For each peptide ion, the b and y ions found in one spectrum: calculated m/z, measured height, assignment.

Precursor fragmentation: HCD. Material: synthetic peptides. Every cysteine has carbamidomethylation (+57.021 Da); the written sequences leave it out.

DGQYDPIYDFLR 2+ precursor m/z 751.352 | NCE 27
• 173.056 <70> "b2"
• 175.119 <30> "y1"
• 288.203 <20> "y2"
• 301.114 <330> "b3"
• 435.271 <60> "y3"
• 462.253 <70> "y7(2+)"
• 464.178 <80> "b4"
• 519.766 <10> "y8(2+)"
• 550.298 <70> "y4"
• 579.205 <80> "b5"
• 713.362 <120> "y5"
• 789.341 <20> "b7"
• 826.446 <40> "y6"
• 923.499 <999> "y7"
• 952.405 <10> "b8"
• 1038.526 <370> "y8"
• 1201.589 <340> "y9"

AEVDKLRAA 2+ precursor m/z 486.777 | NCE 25
• 161.092 <30> "y2"
• 201.087 <569> "b2"
• 279.690 <30> "y5(2+)"
• 300.155 <100> "b3"
• 317.193 <90> "y3"
• 337.203 <70> "y6(2+)"
• 386.737 <999> "y7(2+)"
• 406.735 <120> "b7(2+)"
• 415.182 <80> "b4"
• 430.277 <220> "y4"
• 442.253 <160> "b8(2+)"
• 451.259 <330> "y8(2+)"
• 543.277 <40> "b5"
• 558.372 <270> "y5"
• 656.361 <60> "b6"
• 673.399 <629> "y6"
• 772.468 <450> "y7"
• 901.510 <40> "y8"

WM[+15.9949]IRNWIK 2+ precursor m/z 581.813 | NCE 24
• 147.113 <999> "y1"
• 452.218 <500> "b6(2+)"
• 903.429 <500> "b6"
• 1016.513 <999> "b7"

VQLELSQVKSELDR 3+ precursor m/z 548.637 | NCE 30
• 175.119 <20> "y1"
• 228.134 <340> "b2"
• 341.218 <40> "b3"
• 374.203 <40> "y6(2+)"
• 423.738 <30> "y7(2+)"
• 470.261 <30> "b4"
• 487.767 <30> "y8(2+)"
• 531.283 <140> "y9(2+)"
• 583.345 <20> "b5"
• 587.825 <210> "y10(2+)"
• 619.305 <40> "y5"
• 652.346 <270> "y11(2+)"
• 670.377 <30> "b6"
• 708.888 <999> "y12(2+)"
• 747.400 <320> "y6"
• 772.918 <140> "y13(2+)"
• 798.436 <20> "b7"
• 846.468 <130> "y7"
• 974.527 <60> "y8"
• 1061.559 <110> "y9"
• 1174.643 <40> "y10"
• 1303.685 <20> "y11"

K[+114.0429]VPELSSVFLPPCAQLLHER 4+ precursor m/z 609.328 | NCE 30
• 175.119 <20> "y1"
• 341.200 <10> "b5(2+)"
• 342.214 <30> "b2"
• 407.545 <80> "y10(3+)"
• 441.220 <20> "y3"
• 513.761 <20> "y8(2+)"
• 551.301 <10> "b9(2+)"
• 562.287 <140> "y9(2+)"
• 568.309 <50> "b4"
• 610.814 <999> "y10(2+)"
• 667.356 <70> "y11(2+)"
• 681.393 <30> "b5"
• 740.890 <20> "y12(2+)"
• 768.425 <20> "b6"
• 795.447 <10> "y6"
• 855.457 <50> "b7"
• 866.484 <20> "y7"
• 954.525 <50> "b8"
• 1026.515 <10> "y8"
• 1101.594 <20> "b9"
• 1123.568 <50> "y9"
• 1220.620 <30> "y10"

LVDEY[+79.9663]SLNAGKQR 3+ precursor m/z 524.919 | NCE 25
• 213.160 <100> "b2"
• 303.178 <10> "y2"
• 328.187 <10> "b3"
• 488.294 <30> "y4"
• 558.763 <60> "y9(2+)"
• 559.331 <10> "y5"
• 623.285 <70> "y10(2+)"
• 673.374 <20> "y6"
• 680.798 <999> "y11(2+)"
• 730.332 <160> "y12(2+)"
• 873.490 <10> "y8"

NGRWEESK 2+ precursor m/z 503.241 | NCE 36
• 147.113 <509> "y1"
• 172.072 <30> "b2"
• 234.145 <889> "y2"
• 322.151 <20> "b5(2+)"
• 328.173 <260> "b3"
• 363.187 <90> "y3"
• 446.220 <20> "y7(2+)"
• 514.252 <60> "b4"
• 643.295 <549> "b5"
• 678.309 <80> "y5"
• 772.337 <999> "b6"
• 859.369 <260> "b7"
• 891.432 <70> "y7"

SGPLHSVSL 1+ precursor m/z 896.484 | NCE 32
• 242.114 <200> "b3"
• 355.198 <60> "b4"
• 492.257 <999> "b5"
• 542.293 <569> "y5"
• 579.289 <809> "b6"
• 678.357 <569> "b7"
• 752.430 <130> "y7"
• 765.389 <250> "b8"

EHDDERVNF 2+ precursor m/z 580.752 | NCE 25
• 166.086 <220> "y1"
• 267.109 <440> "b2"
• 280.129 <80> "y2"
• 382.136 <50> "b3"
• 497.163 <100> "b4"
• 498.212 <220> "b8(2+)"
• 516.231 <470> "y8(2+)"
• 535.299 <100> "y4"
• 664.341 <250> "y5"
• 779.368 <240> "y6"
• 881.375 <60> "b7"
• 894.395 <999> "y7"

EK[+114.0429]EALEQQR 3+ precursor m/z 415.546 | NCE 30
• 175.119 <320> "y1"
• 303.178 <240> "y2"
• 337.185 <40> "y5(2+)"
• 372.188 <100> "b2"
• 431.236 <739> "y3"
• 501.230 <50> "b3"
• 560.279 <999> "y4"
• 572.267 <60> "b4"
• 673.363 <310> "y5"
• 744.400 <80> "y6"
• 873.442 <50> "y7"

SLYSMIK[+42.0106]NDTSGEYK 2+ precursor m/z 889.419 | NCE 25
• 147.113 <90> "y1"
• 201.123 <250> "b2"
• 310.176 <270> "y2"
• 364.187 <190> "b3"
• 439.219 <30> "y3"
• 451.219 <160> "b4"
• 496.240 <180> "y4"
• 582.259 <160> "b5"
• 583.272 <180> "y5"
• 598.793 <90> "y10(2+)"
• 664.314 <70> "y11(2+)"
• 684.320 <140> "y6"
• 695.343 <160> "b6"
• 707.830 <80> "y12(2+)"
• 789.361 <310> "y13(2+)"
• 799.347 <180> "y7"
• 865.449 <110> "b7"
• 913.390 <689> "y8"
• 979.492 <10> "b8"
• 1083.495 <999> "y9"
• 1094.519 <30> "b9"
• 1195.566 <10> "b10"
• 1196.579 <589> "y10"
• 1327.620 <220> "y11"
• 1414.652 <340> "y12"
• 1468.662 <30> "b13"
• 1577.715 <70> "y13"

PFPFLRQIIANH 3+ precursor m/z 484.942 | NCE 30
• 156.077 <370> "y1"
• 245.128 <260> "b2"
• 270.120 <90> "y2"
• 341.157 <120> "y3"
• 454.241 <70> "y4"
• 482.788 <40> "y8(2+)"
• 556.322 <100> "y9(2+)"
• 556.834 <60> "b9(2+)"
• 604.849 <999> "y10(2+)"
• 678.383 <100> "y11(2+)"
• 964.569 <20> "y8"

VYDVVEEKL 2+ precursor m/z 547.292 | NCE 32
• 132.102 <40> "y1"
• 260.197 <559> "y2"
• 263.139 <410> "b2"
• 378.166 <949> "b3"
• 389.239 <410> "y3"
• 477.234 <160> "b4"
• 497.758 <10> "y8(2+)"
• 518.282 <380> "y4"
• 576.303 <20> "b5"
• 617.350 <509> "y5"
• 716.419 <300> "y6"
• 831.446 <999> "y7"
• 994.509 <400> "y8"